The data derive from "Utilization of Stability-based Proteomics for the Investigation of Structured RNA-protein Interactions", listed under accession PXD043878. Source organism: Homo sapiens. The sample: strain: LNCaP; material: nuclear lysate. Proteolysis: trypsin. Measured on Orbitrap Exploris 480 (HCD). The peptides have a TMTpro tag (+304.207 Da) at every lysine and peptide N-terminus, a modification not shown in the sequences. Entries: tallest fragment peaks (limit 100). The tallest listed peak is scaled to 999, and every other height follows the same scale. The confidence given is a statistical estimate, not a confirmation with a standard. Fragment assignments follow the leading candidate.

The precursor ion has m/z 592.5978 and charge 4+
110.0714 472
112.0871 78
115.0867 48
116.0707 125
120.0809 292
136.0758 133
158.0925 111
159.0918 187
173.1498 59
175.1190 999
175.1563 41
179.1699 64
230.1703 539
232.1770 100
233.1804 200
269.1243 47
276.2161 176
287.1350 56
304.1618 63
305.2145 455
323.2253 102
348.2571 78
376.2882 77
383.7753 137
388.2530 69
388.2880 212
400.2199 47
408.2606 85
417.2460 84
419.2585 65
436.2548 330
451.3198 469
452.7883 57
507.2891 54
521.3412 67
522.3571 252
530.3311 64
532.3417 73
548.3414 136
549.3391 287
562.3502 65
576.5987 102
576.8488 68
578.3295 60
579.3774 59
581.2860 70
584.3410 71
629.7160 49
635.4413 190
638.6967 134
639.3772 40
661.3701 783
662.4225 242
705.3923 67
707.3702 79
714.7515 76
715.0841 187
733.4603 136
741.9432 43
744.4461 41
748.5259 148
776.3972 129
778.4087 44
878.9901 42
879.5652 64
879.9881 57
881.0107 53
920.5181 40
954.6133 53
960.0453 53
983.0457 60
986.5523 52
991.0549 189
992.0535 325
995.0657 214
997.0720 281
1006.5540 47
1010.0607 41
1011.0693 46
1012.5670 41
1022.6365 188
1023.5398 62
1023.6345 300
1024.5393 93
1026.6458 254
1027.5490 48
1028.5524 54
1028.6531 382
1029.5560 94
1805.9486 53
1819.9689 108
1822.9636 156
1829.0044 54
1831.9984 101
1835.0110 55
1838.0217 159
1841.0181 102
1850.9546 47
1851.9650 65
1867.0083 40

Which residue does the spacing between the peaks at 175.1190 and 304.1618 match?
The residue matching the gap of 129.0428 is glutamate (E), residue mass 129.0426.

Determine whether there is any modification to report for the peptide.
Yes (oxidation on M1).

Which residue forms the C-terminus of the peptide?
R (arginine).

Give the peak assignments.
175.1190 (y1); 304.1618 (y2); 417.2460 (y3); 530.3311 (y4); 661.3701 (y5); 776.3972 (y6); 639.3772 (y10(3+)); 158.0925 (y1-NH3); 287.1350 (y2-NH3); 400.2199 (y3-NH3); 576.5987 (p-CH4SO(4+)); 112.0871 (imm R-NH3); 120.0809 (imm F); 305.2145 (intact tag); 576.8488 (p-CH4SO(4+) M+1)

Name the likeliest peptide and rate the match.
* M[Oxidation]KQFKDMLLER (confidence 0.98)

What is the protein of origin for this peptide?
Transcription elongation regulator 1 (TCERG1, O14776), residues 663 to 673.

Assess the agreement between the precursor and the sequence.
That is an error of -0.6 ppm, since the calculated m/z is 592.5982.

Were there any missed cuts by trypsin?
Missed sites: 2, after K2 and K5.